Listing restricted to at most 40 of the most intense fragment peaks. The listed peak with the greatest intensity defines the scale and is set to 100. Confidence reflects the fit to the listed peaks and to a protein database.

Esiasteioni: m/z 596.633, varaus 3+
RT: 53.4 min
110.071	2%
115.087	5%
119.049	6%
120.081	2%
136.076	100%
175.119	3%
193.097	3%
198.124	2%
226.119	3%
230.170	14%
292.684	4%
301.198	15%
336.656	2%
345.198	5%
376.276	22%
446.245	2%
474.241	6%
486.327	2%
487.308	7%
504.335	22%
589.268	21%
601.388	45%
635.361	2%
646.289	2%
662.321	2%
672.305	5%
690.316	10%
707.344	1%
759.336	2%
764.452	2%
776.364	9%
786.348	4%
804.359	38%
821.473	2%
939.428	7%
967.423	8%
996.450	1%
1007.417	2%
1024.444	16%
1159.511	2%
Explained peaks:
mz,ion
376.276,y1 +K(+229.16)
504.335,y2 +Q
601.388,y3 +P
301.198,y3^2
764.452,y4 +Y
821.473,y5 +G
345.198,b1 +(+229.16)-D
474.241,b2 +E
589.268,b3 +D
690.316,b4 +T
804.359,b5 +N
967.423,b6 +Y
1024.444,b7 +G
486.327,y2-18
487.308,y2-17
292.684,y3-17^2
672.305,b4-18
786.348,b5-18
1007.417,b7-17
446.245,a2
662.321,a4
776.364,a5
939.428,a6
996.450,a7
198.124,int. PQ-28
226.119,int. PQ
136.076,immonium Y
230.170,tag ion
Likeliest peptide: (+229.16)-DEDTNYGYPQK(+229.16)
Match confidence: very strong, 99%
Other candidates: -
Modifications: a TMT 6/10/11-plex tag on the N-terminus and a TMT 6/10/11-plex tag on K11 | Molecular formula: C73[13C]8H120N16[15N]2O27 | Intensity explained: 92% | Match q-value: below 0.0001 | Organism: Drosophila melanogaster | Residues the ladder does not order: none

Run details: Sample source (organism): Drosophila melanogaster. Conditions of this sample: extract: iPOND streptavidin pull-down of EdU-labelled nascent chromatin; multiplexed conditions: EdU pulse and thymidine chase replicates. Enzyme: trypsin. Precursors were fragmented using HCD.